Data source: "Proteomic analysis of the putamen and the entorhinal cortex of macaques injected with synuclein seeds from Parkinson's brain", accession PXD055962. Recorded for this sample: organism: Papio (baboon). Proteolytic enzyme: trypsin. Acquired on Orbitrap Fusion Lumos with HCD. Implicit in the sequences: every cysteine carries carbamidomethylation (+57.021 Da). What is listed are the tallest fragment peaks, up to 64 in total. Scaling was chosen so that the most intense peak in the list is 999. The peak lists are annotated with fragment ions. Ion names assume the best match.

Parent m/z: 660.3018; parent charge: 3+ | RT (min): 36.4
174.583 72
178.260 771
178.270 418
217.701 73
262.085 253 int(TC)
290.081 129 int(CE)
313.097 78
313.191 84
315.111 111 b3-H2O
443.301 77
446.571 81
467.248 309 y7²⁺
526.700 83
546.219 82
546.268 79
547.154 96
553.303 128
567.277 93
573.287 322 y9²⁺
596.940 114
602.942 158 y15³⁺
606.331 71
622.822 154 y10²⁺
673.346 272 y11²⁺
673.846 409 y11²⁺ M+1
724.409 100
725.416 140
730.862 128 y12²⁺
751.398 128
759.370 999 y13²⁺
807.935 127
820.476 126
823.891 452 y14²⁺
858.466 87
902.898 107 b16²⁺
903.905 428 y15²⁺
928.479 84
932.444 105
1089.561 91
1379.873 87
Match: ATCEGDTVPDFQETRPR
How sure: 0.99
PTMs: only the fixed ones
Molecular formula: C81H127N25O31S
Monoisotopic mass: 1977.8851 Da
Precursor neutral mass: 1977.884 Da
Order not fixed by the main ion series: A1-T2, P9-D10, F11-P16